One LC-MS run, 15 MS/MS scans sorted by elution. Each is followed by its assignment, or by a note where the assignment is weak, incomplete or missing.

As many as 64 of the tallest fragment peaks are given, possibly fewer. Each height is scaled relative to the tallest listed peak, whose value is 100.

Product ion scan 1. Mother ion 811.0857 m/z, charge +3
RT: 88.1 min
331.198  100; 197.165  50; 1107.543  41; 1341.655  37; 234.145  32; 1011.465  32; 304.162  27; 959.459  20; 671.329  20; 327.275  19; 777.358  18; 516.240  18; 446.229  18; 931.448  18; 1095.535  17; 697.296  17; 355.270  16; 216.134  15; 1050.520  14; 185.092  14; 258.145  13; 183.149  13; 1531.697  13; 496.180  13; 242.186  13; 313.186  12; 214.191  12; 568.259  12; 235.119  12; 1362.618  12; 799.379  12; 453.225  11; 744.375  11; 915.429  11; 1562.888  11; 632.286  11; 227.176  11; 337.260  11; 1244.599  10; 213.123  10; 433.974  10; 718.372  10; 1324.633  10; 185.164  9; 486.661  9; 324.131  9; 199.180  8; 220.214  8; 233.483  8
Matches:
1. KIIVDTYGGAAPHGGGAFSGKDPSK at M+1 (99%)
Formula: C108H168N30O34
Source protein: S-adenosylmethionine synthase (metK, Q8KEG7)
Residues: 262-286
Observed mass: 2430.235 Da (M+1 peak)
Peak annotations: {"PS internal": 185.09, "II-CO internal": 199.18, "a2+": 214.19, "y2-H2O+": 216.13, "II internal": 227.18, "y2+": 234.15, "PH internal": 235.12, "b2+": 242.19, "y3-H2O+": 313.19, "a3+": 327.28, "y3+": 331.20, "b3-H2O+": 337.26, "b3+": 355.27, "y14++": 671.33, "y7+": 718.37, "y20++": 931.45, "y11+": 1050.52, "y12+": 1107.54, "y13+": 1244.60, "y14-NH3+": 1324.63, "y14+": 1341.66}

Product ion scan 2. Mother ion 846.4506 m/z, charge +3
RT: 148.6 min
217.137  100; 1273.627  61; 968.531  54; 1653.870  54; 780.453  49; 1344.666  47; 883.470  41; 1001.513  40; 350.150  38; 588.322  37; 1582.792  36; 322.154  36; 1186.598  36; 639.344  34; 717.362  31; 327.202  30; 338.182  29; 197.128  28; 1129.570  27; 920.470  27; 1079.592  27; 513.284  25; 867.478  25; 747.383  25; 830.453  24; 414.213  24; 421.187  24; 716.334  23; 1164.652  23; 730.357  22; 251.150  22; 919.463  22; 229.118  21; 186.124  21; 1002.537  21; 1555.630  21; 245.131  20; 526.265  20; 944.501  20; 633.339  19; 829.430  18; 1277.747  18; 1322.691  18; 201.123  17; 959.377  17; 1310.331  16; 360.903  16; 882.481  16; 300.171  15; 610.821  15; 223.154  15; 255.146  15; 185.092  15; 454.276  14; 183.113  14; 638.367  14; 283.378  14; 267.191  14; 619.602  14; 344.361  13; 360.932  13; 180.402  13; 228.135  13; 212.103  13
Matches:
1. MISTTVHIPVIASGGAGNLEHLYR at M+1 (99%)
Formula: C112H182N32O33S
Source protein: Imidazole glycerol phosphate synthase subunit HisF (hisF, Q8KCB0)
Residues: 189-212
Observed mass: 2536.330 Da (M+1 peak)
Peak annotations: {"a2+": 217.14, "b2+": 245.13, "y2+": 338.18, "HLY internal": 414.21, "y4+": 588.32, "y5+": 717.36, "y6+": 830.45, "b8+": 883.47, "y7+": 944.50, "y8+": 1001.51, "b10+": 1079.59, "y10+": 1129.57, "y11+": 1186.60, "y12+": 1273.63, "y13+": 1344.67, "y16+": 1653.87}

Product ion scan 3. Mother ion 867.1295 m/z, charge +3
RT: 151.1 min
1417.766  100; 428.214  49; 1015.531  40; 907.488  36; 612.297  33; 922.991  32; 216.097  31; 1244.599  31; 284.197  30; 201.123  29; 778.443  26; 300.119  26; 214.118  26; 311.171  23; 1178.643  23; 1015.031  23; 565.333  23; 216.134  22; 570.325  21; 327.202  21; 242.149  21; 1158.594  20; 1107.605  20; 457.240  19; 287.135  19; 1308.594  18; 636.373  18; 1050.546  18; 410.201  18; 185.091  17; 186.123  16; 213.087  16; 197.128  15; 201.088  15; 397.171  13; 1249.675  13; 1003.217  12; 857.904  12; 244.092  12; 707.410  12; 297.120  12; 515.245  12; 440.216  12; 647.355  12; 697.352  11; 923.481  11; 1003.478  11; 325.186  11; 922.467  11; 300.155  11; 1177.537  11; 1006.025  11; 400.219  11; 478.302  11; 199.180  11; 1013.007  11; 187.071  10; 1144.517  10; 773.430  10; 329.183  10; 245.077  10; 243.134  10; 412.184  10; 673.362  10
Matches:
1. AVISQAPSPDSKPAAASIEAAASAFIK at M+1 (98%)
Formula: C115H188N30O38
Source protein: DUF3298 domain-containing protein (CT1080, Q8KDH0)
Residues: 72-98
Observed mass: 2598.367 Da (M+1 peak)
Peak annotations: {"AAA internal": 214.12, "b3+": 284.20, "SQA internal": 287.14, "SPD internal": 300.12, "PAAA internal": 311.17, "ISQ internal": 329.18, "PSPD internal": 397.17, "ISQA internal": 400.22, "PDSK internal": 428.21, "y4+": 478.30, "y5+": 565.33, "b6+": 570.33, "PSPDSK internal": 612.30, "y6+": 636.37, "y7+": 707.41, "y16++": 773.43, "y8+": 778.44, "y9+": 907.49, "y19++": 922.99, "y21-H2O++": 1006.03, "y21++": 1015.03, "y21++ isotope": 1015.53, "y22++": 1050.55, "y11+": 1107.61, "y12+": 1178.64, "y13+": 1249.68, "y15+": 1417.77}

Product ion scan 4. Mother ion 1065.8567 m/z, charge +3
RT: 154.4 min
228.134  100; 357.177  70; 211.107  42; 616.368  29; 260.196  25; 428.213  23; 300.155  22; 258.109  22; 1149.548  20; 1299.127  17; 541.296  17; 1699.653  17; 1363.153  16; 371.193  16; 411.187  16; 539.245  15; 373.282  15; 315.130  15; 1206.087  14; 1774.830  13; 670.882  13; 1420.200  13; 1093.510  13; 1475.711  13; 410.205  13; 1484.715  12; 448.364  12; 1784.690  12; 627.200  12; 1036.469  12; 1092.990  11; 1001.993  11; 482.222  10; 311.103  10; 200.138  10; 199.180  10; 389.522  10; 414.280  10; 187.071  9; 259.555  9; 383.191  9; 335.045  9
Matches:
1. VQELGAGEILLTSMDRDGTQEGYDNEILK at M+1 (90%)
Formula: C135H220N36O51S
Source protein: Imidazole glycerol phosphate synthase subunit HisF (hisF, Q8KCB0)
Residues: 160-188
Observed mass: 3194.548 Da (M+1 peak)
Peak annotations: {"GE internal": 187.07, "a2+": 200.14, "b2-NH3+": 211.11, "b2+": 228.13, "QE internal": 258.11, "y2+": 260.20, "ELG internal": 300.16, "QEG internal": 315.13, "b3+": 357.18, "QEL internal": 371.19, "y3+": 373.28, "QELG internal": 428.21, "y5+": 616.37, "y18++": 1036.47, "y20++": 1149.55, "y21++": 1206.09, "y23++": 1299.13, "y25++": 1363.15, "y27-NH3++": 1475.71}

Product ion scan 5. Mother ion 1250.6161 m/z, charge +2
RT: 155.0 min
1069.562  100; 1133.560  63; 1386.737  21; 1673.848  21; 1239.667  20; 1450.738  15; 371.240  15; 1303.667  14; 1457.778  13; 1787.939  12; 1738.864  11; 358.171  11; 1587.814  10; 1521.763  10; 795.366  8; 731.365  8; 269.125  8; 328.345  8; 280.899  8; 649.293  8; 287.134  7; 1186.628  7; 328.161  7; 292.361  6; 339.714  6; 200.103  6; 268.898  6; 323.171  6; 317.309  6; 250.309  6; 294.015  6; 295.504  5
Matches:
1. GTQAQYISEAFGIPQISTGDM[Oxidation]LR at M+1 (90%)
Formula: C108H171N29O37S
Source protein: Adenylate kinase (adk, Q8KD69)
Residues: 14-36
Observed mass: 2499.218 Da (M+1 peak)
Peak annotations: {"b3-H2O+": 269.13, "b3+": 287.13, "QAQ internal": 328.16, "b4+": 358.17, "y3-CH4SO+": 371.24, "b6+": 649.29, "y7-CH4SO+": 731.37, "y7+": 795.37, "y10-CH4SO+": 1069.56, "y10+": 1133.56, "y12-CH4SO+": 1239.67, "y12+": 1303.67, "y13-CH4SO+": 1386.74, "y13+": 1450.74, "y14-CH4SO+": 1457.78, "y14+": 1521.76, "y16-CH4SO+": 1673.85}

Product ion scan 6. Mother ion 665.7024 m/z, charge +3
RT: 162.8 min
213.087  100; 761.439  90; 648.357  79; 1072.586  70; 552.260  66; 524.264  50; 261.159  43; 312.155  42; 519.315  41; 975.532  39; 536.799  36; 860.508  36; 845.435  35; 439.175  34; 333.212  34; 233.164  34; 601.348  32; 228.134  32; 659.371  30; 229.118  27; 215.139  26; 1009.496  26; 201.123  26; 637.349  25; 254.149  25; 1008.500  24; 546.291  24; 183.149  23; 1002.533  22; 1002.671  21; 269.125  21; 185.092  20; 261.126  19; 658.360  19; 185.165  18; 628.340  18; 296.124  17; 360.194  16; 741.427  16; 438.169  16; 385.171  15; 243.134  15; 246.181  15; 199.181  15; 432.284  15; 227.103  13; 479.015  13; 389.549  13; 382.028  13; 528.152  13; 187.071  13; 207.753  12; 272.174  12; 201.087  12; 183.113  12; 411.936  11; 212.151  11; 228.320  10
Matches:
1. FLVQGTLYPDVIESVSVK at M+1 (99%)
Formula: C93H148N20O28
Source protein: GMP synthase [glutamine-hydrolyzing] (guaA, Q8KFZ5)
Residues: 323-340
Observed mass: 1994.085 Da (M+1 peak)
Peak annotations: {"a2+": 233.16, "y2+": 246.18, "b2+": 261.16, "PDV internal": 312.16, "y3+": 333.21, "y4+": 432.28, "y5+": 519.32, "y10++": 536.80, "b6-H2O+": 628.34, "y6+": 648.36, "b7-H2O+": 741.43, "y7+": 761.44, "y8+": 860.51, "y9+": 975.53, "b9-NH3+": 1002.53, "y10+": 1072.59}

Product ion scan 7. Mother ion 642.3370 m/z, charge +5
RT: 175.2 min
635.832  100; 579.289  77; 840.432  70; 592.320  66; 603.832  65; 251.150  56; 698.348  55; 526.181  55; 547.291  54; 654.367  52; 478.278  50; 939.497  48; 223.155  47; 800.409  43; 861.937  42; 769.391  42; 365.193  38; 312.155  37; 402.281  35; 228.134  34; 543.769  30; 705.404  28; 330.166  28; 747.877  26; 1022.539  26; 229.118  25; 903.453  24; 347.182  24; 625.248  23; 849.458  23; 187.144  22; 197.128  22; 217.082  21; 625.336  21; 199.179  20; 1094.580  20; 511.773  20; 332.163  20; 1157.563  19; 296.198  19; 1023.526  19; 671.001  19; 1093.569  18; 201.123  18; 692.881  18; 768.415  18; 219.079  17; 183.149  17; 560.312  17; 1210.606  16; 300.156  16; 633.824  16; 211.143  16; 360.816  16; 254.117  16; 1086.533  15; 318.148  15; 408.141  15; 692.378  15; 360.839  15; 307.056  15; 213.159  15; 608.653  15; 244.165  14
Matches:
1. HINLNLGSSSKDEVIDTLIAM[Oxidation]VADHDKVR at M+1 (99%)
Formula: C136H228N40O47S
Source protein: PTS system, IIA component (CT0235, Q8KFT7)
Residues: 22-50
Observed mass: 3206.649 Da (M+1 peak)
Peak annotations: {"EV-CO internal": 201.12, "VI internal": 213.16, "DT internal": 217.08, "AM[Oxidation] internal": 219.08, "a2+": 223.16, "IN internal": 228.13, "EV internal": 229.12, "b2+": 251.15, "IDT-H2O internal": 312.16, "AM[Oxidation]V internal": 318.15, "IDT internal": 330.17, "IAM[Oxidation] internal": 332.16, "b3-H2O+": 347.18, "b3+": 365.19, "y3+": 402.28, "b4+": 478.28, "y9-CH4SO++": 511.77, "y9++": 543.77, "y10-CH4SO++": 547.29, "y10++": 579.29, "b5+": 592.32, "y11-CH4SO++": 603.83, "b12++": 633.82, "y11++": 635.83, "y5+": 654.37, "y12++": 692.38, "y12++ isotope": 692.88, "b13++": 698.35, "b6+": 705.40, "b14++": 747.88, "y14-CH4SO++": 768.42, "y6+": 769.39, "y14++": 800.41, "y7+": 840.43, "b8+": 849.46, "b16++": 861.94, "b17-H2O++": 903.45, "y8+": 939.50, "y9-CH4SO+": 1022.54, "b10+": 1023.53, "y9+": 1086.53, "y10-CH4SO+": 1093.57, "y10-CH4SO+ isotope": 1094.58, "y10+": 1157.56}

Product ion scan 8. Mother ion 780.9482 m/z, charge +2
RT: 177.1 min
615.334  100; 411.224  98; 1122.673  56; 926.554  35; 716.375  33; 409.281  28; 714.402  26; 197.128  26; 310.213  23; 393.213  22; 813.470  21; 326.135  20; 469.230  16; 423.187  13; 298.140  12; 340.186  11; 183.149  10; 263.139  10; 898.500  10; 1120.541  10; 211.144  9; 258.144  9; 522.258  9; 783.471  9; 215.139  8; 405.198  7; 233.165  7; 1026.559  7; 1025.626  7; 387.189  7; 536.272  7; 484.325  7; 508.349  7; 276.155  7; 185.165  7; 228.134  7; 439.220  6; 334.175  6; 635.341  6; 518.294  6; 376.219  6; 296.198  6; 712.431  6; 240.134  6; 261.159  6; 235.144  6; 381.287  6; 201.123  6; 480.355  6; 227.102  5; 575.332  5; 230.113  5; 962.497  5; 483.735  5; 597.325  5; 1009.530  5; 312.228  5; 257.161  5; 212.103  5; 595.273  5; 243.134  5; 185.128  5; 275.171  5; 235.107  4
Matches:
1. ID[Dehydrated]DLPVLVVPLEEK (45%)
2. IDD[Dehydrated]LPVLVVPLEEK (45%)
Source protein: Gamma-glutamyl phosphate reductase (proA, Q8KCE9)
Residues: 267-280
Observed mass: 1559.882 Da
Peak annotations for the first candidate: {"y2-H2O+": 258.14, "y2+": 276.16, "VVP internal": 296.20, "a3+": 298.14, "LPV internal": 310.21, "VLV internal": 312.23, "b3+": 326.14, "PLE internal": 340.19, "y3-H2O+": 387.19, "y3+": 405.20, "PVLV internal": 409.28, "a4+": 411.22, "D[Dehydrated]DLP internal": 423.19, "b4+": 439.22, "PLEE internal": 469.23, "PVLVV internal": 508.35, "b5+": 536.27, "y5-H2O+": 597.33, "y5+": 615.33, "b6+": 635.34, "y6+": 714.40, "y7+": 813.47, "y8+": 926.55, "y9+": 1025.63, "y10+": 1122.67}

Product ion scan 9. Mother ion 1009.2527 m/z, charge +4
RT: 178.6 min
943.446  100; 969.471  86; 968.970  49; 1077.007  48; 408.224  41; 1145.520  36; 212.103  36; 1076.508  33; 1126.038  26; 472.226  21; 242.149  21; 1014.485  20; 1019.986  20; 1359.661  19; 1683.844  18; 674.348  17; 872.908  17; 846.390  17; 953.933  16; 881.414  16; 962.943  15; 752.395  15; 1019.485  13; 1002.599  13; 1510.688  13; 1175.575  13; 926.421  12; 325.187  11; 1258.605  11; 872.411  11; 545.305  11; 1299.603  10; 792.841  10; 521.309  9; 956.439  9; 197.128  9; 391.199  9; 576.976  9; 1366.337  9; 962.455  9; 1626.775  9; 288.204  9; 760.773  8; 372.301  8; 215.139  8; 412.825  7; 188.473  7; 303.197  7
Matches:
1. AGLVGEDGPTHHGAFDLSYLNVVPNLTIMAPGDEQELR at M+1 (90%)
Formula: C177H274N48O58S
Source protein: 1-deoxy-D-xylulose-5-phosphate synthase (dxs, Q8KFI9)
Residues: 427-464
Observed mass: 4032.982 Da (M+1 peak)
Peak annotations: {"VP internal": 197.13, "PN internal": 212.10, "LT internal": 215.14, "b3+": 242.15, "y2+": 288.20, "PNL internal": 325.19, "YLN internal": 391.20, "y8++": 472.23, "y4+": 545.31, "y5+": 674.35, "y7+": 846.39, "b18-H2O++": 872.41, "b18-H2O++ isotope": 872.91, "b18++": 881.41, "y8-NH3+": 926.42, "y8+": 943.45, "b19-H2O++": 953.93, "b19++": 962.94, "y9+": 1014.49, "b20++": 1019.49, "b20++ isotope": 1019.99, "b21++": 1076.51, "b21++ isotope": 1077.01, "b22++": 1126.04, "y10+": 1145.52, "b23++": 1175.58, "y11+": 1258.61, "b14+": 1299.60, "y12+": 1359.66, "y15+": 1683.84}

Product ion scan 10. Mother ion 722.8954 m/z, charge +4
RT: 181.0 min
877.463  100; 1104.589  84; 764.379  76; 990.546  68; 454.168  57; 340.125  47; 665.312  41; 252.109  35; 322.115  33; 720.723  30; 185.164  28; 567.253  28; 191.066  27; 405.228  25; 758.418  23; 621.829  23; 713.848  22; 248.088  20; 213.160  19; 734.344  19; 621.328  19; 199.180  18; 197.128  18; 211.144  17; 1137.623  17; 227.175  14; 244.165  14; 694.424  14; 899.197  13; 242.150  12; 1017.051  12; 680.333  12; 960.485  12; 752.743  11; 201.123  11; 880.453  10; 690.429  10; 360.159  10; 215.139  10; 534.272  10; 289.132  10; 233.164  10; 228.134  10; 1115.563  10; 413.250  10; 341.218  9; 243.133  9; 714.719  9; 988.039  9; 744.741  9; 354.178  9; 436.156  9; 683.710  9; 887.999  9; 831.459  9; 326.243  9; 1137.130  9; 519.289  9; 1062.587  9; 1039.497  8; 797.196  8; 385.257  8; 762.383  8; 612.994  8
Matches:
1. VLLQHVGFRPADKEALEQQILAALGGN[Deamidated] (85%)
Formula: C129H210N36O39
Source protein: Thiol:disulfide interchange protein DsbE, putative (CT1072, Q8KDH8)
Residues: 144-170
Observed mass: 2887.552 Da
Peak annotations: {"a2+": 185.16, "y2+": 191.07, "b2+": 213.16, "y3+": 248.09, "b3+": 326.24, "b6+": 690.43, "b19+++": 720.72, "b20+++": 758.42, "b15++": 831.46, "b16++": 888.00, "b20++": 1137.13, "b20++ isotope": 1137.62}

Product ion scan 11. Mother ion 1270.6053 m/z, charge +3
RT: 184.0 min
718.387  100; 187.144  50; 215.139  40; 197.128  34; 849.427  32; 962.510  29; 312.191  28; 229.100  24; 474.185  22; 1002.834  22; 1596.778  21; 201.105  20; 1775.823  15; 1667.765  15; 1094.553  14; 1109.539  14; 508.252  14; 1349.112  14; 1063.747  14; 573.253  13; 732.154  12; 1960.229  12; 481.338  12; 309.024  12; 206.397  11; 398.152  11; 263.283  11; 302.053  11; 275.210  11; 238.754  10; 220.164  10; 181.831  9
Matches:
1. TLPVPMMNVLNGGAHADNTVDFQEFM[Oxidation]IMPIGFER at M+2 (40%)
2. TLPVPMMNVLN[Deamidated]GGAHADNTVDFQEFM[Oxidation]IMPIGFER at M+1 (10%)
Observed mass: 3808.794 Da (M+2 peak)
Peak annotations for the first candidate: {"a2+": 187.14, "b2-H2O+": 197.13, "PM-CO internal": 201.11, "b2+": 215.14, "PM internal": 229.10, "b3+": 312.19, "PMMN internal": 474.19, "y4+": 508.25, "PMMNV internal": 573.25, "y6+": 718.39, "y7+": 849.43, "y8+": 962.51, "y9+": 1109.54, "y13-CH4SO+": 1596.78, "y14+": 1775.82}

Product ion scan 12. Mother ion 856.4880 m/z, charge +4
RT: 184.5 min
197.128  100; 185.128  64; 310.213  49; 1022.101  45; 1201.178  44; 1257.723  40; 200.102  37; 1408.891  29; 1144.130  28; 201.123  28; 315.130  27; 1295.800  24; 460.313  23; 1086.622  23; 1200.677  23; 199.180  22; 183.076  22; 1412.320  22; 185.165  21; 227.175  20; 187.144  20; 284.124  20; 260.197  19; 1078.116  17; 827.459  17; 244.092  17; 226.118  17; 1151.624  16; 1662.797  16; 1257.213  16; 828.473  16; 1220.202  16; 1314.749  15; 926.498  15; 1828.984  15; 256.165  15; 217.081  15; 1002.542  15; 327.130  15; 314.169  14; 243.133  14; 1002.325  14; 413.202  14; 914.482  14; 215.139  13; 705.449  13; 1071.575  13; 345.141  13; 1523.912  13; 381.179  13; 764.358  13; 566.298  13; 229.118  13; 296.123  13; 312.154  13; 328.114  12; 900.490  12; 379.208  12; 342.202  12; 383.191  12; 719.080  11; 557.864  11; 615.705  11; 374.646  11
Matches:
1. AIAQDTPVILLDEPTAHLDLPNRLEIISLLK at M+1 (90%)
Formula: C155H261N39O47
Source protein: Iron(III) ABC transporter, ATP-binding protein, putative (CT0412, Q8KFB5)
Residues: 171-201
Observed mass: 3421.923 Da (M+1 peak)
Peak annotations: {"b2+": 185.13, "y3++": 187.14, "b3+": 256.17, "y2+": 260.20, "PVI internal": 310.21, "AQD internal": 315.13, "QDT-H2O internal": 327.13, "LLD internal": 342.20, "QDT internal": 345.14, "DTPV internal": 413.20, "y4+": 460.31, "y16+++": 615.71, "y18++": 1022.10, "y19-NH3++": 1078.12, "y19++": 1086.62, "y20++": 1144.13, "y21++": 1200.68, "y21++ isotope": 1201.18, "y22++": 1257.21, "y22++ isotope": 1257.72, "y11+": 1295.80, "y12+": 1408.89, "y13+": 1523.91}

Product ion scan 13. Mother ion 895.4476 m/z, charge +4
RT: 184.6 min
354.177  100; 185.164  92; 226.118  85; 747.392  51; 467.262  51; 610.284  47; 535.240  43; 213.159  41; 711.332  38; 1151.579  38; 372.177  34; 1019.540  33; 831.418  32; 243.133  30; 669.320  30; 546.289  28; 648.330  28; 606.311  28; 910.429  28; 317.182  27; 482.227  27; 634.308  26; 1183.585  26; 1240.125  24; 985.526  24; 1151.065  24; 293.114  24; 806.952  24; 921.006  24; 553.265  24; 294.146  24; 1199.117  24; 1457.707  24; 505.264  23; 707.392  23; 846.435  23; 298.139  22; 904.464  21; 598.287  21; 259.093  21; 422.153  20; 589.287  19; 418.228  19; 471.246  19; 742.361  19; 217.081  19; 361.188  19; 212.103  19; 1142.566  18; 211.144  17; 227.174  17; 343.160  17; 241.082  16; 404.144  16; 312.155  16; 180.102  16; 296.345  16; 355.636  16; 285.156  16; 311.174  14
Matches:
1. VLEEYLPQQ[Deamidated]LSDEEVEAAIREIIAQTGATSM[Oxidation]K (35%)
2. VLEEYLPQ[Deamidated]QLSDEEVEAAIREIIAQTGATSM[Oxidation]K (30%)
3. VLEEYLPQQLSDEEVEAAIREIIAQTGATSM[Oxidation]K at M+1 (15%)
4. VLEEYLPQQLSDEEVEAAIREIIAQ[Deamidated]TGATSM[Oxidation]K (5%)
Source protein: GatB/Yqey family protein (CT0607, Q8KES5)
Residues: 89-120
Observed mass: 3577.761 Da
Peak annotations for the first candidate: {"a2+": 185.16, "b2+": 213.16, "y2+": 294.15, "y3-CH4SO+": 317.18, "LEE internal": 372.18, "EEY-H2O internal": 404.14, "y4-CH4SO+": 418.23, "EEY internal": 422.15, "b4+": 471.25, "y4+": 482.23, "LEEY internal": 535.24, "y6-CH4SO+": 546.29, "y5+": 553.27, "a5+": 606.31, "y6+": 610.28, "b5+": 634.31, "y7+": 711.33, "b6+": 747.39, "y9-CH4SO+": 846.44, "y9+": 910.43}

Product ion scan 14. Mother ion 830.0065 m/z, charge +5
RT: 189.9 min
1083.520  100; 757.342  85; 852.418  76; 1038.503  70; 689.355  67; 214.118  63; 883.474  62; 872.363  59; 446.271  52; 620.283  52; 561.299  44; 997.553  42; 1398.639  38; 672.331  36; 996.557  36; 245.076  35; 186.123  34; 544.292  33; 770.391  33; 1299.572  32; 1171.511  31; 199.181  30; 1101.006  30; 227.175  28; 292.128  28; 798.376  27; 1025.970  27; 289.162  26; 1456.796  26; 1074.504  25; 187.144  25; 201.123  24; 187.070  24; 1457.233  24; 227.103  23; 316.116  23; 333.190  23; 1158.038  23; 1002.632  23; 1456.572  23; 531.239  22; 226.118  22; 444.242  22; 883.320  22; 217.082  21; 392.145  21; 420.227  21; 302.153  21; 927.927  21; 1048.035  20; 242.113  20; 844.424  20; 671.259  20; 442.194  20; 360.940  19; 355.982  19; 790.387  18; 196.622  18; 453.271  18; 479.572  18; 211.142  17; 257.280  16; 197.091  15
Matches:
1. AMVKNPELLIFDEATSALDNESEKVVQDAIDHAMENR at M+3 (60%)
2. AMVKNPELLIFDEATSALDN[Deamidated]ESEKVVQDAIDHAMENR at M+2 (25%)
Source protein: ABC transporter, ATP-binding protein (CT0215, Q8KFV5)
Residues: 523-559
Observed mass: 4144.996 Da (M+3 peak)
Peak annotations for the first candidate: {"y2+": 289.16, "b3+": 302.15, "DEA internal": 316.12, "FDE internal": 392.15, "PELL internal": 453.27, "y4-H2O+": 531.24, "b5+": 544.29, "y5+": 620.28, "y6+": 757.34, "b7+": 770.39, "y7+": 872.36, "b8+": 883.47, "b9+": 996.56, "b9+ isotope": 997.55, "y10+": 1171.51, "y11+": 1299.57, "y12+": 1398.64}

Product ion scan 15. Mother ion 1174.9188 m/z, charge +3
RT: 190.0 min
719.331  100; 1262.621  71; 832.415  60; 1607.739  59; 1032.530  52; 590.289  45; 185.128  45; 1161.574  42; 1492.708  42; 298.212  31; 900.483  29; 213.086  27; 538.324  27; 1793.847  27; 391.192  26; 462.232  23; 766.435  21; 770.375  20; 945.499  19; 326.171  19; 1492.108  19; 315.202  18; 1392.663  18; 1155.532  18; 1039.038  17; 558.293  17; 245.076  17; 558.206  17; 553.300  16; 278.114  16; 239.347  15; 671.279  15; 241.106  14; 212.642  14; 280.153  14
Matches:
1. ALLYNPDILVLDEATSSVDTETESLIEQATDR at M+1 (90%)
Formula: C151H245N37O59
Source protein: ABC transporter, ATP-binding protein (CT0259, Q8KFR3)
Residues: 513-544
Observed mass: 3521.735 Da (M+1 peak)
Peak annotations: {"b2+": 185.13, "PD internal": 213.09, "DE internal": 245.08, "YN internal": 278.11, "b3+": 298.21, "PDI internal": 326.17, "y3+": 391.19, "y4+": 462.23, "PDILV internal": 538.32, "b5-NH3+": 558.29, "y5+": 590.29, "y6+": 719.33, "b7-NH3+": 770.38, "y7+": 832.42, "b8+": 900.48, "y8+": 945.50, "y9+": 1032.53, "y10+": 1161.57, "y11+": 1262.62, "y13+": 1492.71, "y14+": 1607.74, "y16+": 1793.85}

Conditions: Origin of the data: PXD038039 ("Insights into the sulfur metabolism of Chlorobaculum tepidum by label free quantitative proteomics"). Sample origin: Chlorobaculum tepidum TLS. Sample conditions: material: whole cell lysate; time: 20 hours post incubation. Digestion enzyme: trypsin. Peptide fragmentation: HCD.